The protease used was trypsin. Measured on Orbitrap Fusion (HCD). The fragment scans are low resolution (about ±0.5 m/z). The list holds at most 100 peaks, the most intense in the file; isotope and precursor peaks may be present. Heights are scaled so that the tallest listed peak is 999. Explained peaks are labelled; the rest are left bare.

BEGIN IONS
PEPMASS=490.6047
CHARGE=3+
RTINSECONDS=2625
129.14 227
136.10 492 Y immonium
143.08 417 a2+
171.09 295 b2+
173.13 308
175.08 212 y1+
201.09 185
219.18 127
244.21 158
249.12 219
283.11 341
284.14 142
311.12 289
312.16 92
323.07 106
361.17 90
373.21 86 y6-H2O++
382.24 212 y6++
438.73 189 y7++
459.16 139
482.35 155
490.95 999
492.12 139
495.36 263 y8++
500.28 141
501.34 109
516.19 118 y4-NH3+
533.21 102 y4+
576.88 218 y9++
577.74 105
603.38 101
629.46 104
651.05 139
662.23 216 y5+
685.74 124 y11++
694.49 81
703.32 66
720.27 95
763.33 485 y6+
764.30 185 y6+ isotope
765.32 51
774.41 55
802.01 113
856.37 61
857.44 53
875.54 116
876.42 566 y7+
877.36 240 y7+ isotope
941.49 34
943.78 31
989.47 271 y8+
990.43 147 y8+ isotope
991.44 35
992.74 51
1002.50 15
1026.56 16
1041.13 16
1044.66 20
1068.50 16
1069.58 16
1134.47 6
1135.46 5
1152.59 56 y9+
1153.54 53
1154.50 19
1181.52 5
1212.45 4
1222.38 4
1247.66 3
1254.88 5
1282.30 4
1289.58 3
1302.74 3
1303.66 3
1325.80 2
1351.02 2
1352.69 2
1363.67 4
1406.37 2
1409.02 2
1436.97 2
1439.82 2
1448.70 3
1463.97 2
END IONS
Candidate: VAFYILTEEKTR (secure)
Modifications: none; Chemical formula: C68H108N16O20; Calculated mass: 1468.7926 Da; Error: -0.2 ppm; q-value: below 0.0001; Stretches of unproven order: E9-T11